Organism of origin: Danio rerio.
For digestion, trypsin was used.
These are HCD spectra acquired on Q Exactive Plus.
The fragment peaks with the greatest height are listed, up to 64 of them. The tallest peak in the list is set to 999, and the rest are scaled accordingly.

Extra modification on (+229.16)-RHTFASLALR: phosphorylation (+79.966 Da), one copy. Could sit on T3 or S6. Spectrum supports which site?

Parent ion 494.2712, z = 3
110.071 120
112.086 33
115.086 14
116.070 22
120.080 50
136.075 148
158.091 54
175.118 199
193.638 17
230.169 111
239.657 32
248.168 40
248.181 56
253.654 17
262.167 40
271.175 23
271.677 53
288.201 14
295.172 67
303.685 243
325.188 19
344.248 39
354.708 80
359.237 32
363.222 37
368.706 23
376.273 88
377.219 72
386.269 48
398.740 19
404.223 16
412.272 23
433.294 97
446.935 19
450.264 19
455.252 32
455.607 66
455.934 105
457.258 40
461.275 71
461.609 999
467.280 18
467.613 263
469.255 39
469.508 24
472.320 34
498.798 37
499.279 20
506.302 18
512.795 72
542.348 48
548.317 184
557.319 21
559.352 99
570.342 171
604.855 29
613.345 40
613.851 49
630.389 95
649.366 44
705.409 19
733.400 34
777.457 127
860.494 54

The observation of y(5)+ at 559.352, y(6)+ at 630.389 and y(7)+ at 777.457 is consistent with T3 and inconsistent with S6. Assigned site T3: (+229.16)-RHT(+79.97)FASLALR.

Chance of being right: 0.99
Identified fragments: 110.07: imm(H), 112.09: imm(R-NH3), 120.08: imm(F), 158.09: y(1)-NH3+, 175.12: y(1)+, 193.64: b(1)++, 230.17: tag ion, 253.65: b(2)-NH3++, 262.17: b(2)++, 271.18: y(2)-NH3+, 288.20: y(2)+, 303.69: b(3)-H3PO4++, 359.24: y(3)+, 377.22: b(4)-H3PO4++, 386.27: b(1)+, 461.61: precursor-H3PO4+++, 472.32: y(4)+, 499.28: y(9)-H3PO4++, 506.30: b(2)-NH3+, 512.80: b(7)-H3PO4++, 548.32: b(8)-H3PO4++, 559.35: y(5)+, 604.86: b(9)-H3PO4++, 630.39: y(6)+, 777.46: y(7)+, 860.49: y(8)-H3PO4+